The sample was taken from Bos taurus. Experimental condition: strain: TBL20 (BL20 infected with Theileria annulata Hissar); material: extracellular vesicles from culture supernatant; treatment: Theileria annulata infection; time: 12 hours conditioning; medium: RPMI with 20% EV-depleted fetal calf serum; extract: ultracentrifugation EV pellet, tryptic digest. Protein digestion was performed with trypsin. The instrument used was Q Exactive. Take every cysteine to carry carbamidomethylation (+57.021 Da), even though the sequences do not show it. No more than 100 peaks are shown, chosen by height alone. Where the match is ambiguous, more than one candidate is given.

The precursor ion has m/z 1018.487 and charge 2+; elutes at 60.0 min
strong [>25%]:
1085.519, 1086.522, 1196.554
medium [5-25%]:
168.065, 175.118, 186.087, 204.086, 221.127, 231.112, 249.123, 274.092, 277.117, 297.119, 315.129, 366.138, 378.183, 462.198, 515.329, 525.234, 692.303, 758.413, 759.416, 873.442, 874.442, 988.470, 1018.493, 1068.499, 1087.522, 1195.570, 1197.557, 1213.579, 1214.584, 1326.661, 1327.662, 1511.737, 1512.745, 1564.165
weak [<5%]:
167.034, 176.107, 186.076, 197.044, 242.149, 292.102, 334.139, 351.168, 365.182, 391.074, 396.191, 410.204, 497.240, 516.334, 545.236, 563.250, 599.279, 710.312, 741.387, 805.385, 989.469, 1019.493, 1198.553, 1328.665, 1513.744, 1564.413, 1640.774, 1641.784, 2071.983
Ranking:
1. FTFEGQIQPDDQDNLLR (0.99)
Intensity explained: 85%; Backbone bonds with an ion: 11 of 16; Measured neutral mass: 2034.959 Da; Order not shown by the fragments: F1-T2, G5-Q6, Q12-D13, N14-L16
Annotation:
175.118: y1
186.087: internal-GQ
221.127: a2
231.112: b2-H2O
242.149: internal-QI
249.123: b2
277.117: internal-FE
297.119: internal-EGQ-H2O
315.129: internal-EGQ
334.139: internal-FEG
378.183: b3-H2O
396.191: b3
462.198: internal-FEGQ
497.240: a4
515.329: y4
516.334: y4 13C
525.234: b4
692.303: b6-H2O
710.312: b6
741.387: y6-NH3
758.413: y6
759.416: y6 13C
805.385: b7-H2O
873.442: y7
874.442: y7 13C
988.470: y8
989.469: y8 13C
1018.493: parent++
1068.499: y9-NH3
1085.519: y9
1086.522: y9 13C
1087.522: y9 13C2
1195.570: y10-H2O
1196.554: y10-NH3
1197.557: y10-NH3 13C
1198.553: y10-NH3 13C2
1213.579: y10
1214.584: y10 13C
1326.661: y11
1327.662: y11 13C
1328.665: y11 13C2
1511.737: y13
1512.745: y13 13C
1513.744: y13 13C2
1640.774: y14
1641.784: y14 13C